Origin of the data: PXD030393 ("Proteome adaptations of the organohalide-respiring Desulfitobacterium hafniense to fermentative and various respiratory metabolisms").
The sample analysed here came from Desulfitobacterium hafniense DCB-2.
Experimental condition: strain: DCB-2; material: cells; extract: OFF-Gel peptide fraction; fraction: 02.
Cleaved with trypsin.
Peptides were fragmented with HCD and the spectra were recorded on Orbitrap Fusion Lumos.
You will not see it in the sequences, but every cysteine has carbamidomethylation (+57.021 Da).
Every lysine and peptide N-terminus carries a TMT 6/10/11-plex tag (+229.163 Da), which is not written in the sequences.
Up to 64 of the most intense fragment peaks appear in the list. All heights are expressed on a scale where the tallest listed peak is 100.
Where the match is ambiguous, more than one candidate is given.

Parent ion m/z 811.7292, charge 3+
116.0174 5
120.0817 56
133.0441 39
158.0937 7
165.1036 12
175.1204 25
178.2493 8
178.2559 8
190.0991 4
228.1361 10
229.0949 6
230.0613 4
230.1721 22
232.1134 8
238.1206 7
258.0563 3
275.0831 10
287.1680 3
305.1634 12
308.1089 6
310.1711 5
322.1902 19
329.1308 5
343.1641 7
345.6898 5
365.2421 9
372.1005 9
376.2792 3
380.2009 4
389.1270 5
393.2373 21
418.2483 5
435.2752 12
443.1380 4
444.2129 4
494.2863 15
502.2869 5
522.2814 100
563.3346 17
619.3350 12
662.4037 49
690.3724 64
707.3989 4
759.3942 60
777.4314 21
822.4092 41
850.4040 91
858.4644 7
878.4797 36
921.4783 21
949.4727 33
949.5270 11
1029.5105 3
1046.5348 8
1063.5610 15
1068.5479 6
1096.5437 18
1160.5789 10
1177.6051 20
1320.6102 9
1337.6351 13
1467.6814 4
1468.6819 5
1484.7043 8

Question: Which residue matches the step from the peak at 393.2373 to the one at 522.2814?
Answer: Gap: 129.0441 | Match: glutamate (E) | Residue mass: 129.0426

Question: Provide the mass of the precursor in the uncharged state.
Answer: 2432.166 Da, where the mass equals 3 times (m/z − 1.00728).

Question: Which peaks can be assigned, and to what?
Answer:
ion	m/z
y1 +R	175.1204
y2 +F	322.1902
y3 +I	435.2752
y4 +Q	563.3346
y5 +V	662.4037
y6 +D	777.4314
y7 +T	878.4797
y9 +NA	1063.5610
y10 +N	1177.6051
y11 +C	1337.6351
y12 +F	1484.7043
b1 +Y	393.2373
b2 +E	522.2814
b3 +P	619.3350
b4 +A	690.3724
b5 +C	850.4040
b6 +V	949.4727
b7 +F	1096.5437
y1-NH3	158.0937
y2-NH3	305.1634
y3-NH3	418.2483
y9-NH3	1046.5348
y10-NH3	1160.5789
y11-NH3	1320.6102
y12-NH3	1467.6814
a1	365.2421
a2	494.2863
a5	822.4092
a6	921.4783
a7	1068.5479
internal VQ	228.1361
internal NN	229.0949
internal CN	275.0831
internal FC	308.1089
internal PAC	329.1308
internal DVQ	343.1641
internal CNN	389.1270
internal TDVQ	444.2129
imm. F	120.0817
imm. C(cam)	133.0441
tag ion	230.1721
y12-NH3 13C	1468.6819

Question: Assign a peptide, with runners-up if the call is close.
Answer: YEPACVFCNNATDVQIFR
Est. probability: 0.99
Runners-up: none found

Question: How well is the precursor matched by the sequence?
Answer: Taking 811.7225 as the calculated m/z, the error equals +8.3 ppm.